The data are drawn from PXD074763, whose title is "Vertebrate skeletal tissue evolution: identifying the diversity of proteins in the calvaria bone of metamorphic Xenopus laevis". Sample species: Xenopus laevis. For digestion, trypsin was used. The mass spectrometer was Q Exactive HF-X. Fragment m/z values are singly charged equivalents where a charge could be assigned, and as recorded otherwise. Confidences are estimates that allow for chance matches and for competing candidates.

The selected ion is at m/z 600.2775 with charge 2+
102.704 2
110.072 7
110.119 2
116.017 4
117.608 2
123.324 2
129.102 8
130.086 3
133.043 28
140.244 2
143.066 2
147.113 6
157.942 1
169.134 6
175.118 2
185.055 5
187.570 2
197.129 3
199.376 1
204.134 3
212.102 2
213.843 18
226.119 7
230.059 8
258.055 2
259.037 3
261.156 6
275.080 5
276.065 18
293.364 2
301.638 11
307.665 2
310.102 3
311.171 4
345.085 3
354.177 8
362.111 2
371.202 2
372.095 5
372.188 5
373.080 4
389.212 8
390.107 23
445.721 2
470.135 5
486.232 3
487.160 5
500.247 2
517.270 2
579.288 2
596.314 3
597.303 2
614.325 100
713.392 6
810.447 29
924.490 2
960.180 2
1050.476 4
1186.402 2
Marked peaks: 147.113 (y1), 204.134 (y2), 261.156 (y3), 389.212 (y4), 517.270 (y5), 614.325 (y6), 307.665 (y6++), 713.392 (y7), 810.447 (y8), 924.490 (y9), 276.065 (b2), 390.107 (b3), 487.160 (b4), 129.102 (y1-H2O), 130.086 (y1-NH3), 371.202 (y4-H2O), 372.188 (y4-NH3), 500.247 (y5-NH3), 597.303 (y6-NH3), 258.055 (b2-H2O), 372.095 (b3-H2O), 373.080 (b3-NH3), 470.135 (b4-NH3), 133.043 (a1), 362.111 (a3), 169.134 (int. PV-CO), 197.129 (int. PV), 212.102 (int. NP), 226.119 (int. PQ), 311.171 (int. NPV), 354.177 (int. PQQ)
Putative IDs: {"C(+57.02)DNPVPQQGGK": 0.99}
Chemical formula: C48H78N16O18S; Monoisotopic mass: 1198.5401 Da; Mass error: +0.3 ppm; Matched intensity: 75%; Bonds covered: 9 of 10; Order taken from the database: C1-D2